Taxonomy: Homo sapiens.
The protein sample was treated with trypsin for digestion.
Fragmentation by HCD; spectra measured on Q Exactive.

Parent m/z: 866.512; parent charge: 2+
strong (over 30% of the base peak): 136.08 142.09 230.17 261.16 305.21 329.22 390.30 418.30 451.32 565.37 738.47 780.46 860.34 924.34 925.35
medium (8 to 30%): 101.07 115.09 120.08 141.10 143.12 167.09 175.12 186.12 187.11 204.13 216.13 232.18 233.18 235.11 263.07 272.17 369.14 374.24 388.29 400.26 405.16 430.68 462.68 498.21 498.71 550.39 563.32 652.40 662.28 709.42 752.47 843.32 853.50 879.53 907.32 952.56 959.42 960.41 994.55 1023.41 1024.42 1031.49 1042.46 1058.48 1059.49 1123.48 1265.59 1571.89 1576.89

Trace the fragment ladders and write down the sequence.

The neutral mass of the precursor (m/z 866.512, 2+) is 1731.009 Da.

y series, C-terminal residue first, counted from water plus a proton (19.018):
y1 451.32: +432.30 = K(+304.21)
y2 550.39: +99.07 = V
y4 738.47: +188.08 = a mass that would fit G + M, or S + T
y5 853.50: +115.03 = D
y6 952.56: +99.06 = V
From the last y ion to the intact peptide (MH+): 779.46 = an unassigned stretch

b ions read from the N-terminal end; the starting point is a proton (1.007):
b1 418.30: +417.29 = L/I with the terminal +304.21
b2 565.37: +147.07 = F
b3 652.40: +87.03 = S
b4 709.42: +57.02 = G
b5 780.46: +71.04 = A
b6 879.53: +99.07 = V
b7 994.55: +115.02 = D

That gives [TMTpro]-LFSGAVD[gap 188.08]VK[TMTpro]; these steps do not settle the rest. Leu and Ile weigh the same, so both are written L.

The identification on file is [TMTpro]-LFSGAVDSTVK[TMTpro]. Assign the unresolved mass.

Gap 188.08 -> ST (188.080)
Its calculated mass is 1731.006 Da, and the precursor gives 1731.009.

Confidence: confident
What each peak is:
- imm. F, 120.08
- cleaved tag, 305.21
- a1, 390.30
- b1, 418.30
- y1, 451.32
- y2, 550.39
- b2, 565.37
- b3, 652.40
- b4, 709.42
- y4, 738.47
- a5, 752.47
- b5, 780.46
- y5, 853.50
- b6, 879.53
- y6, 952.56
- b7, 994.55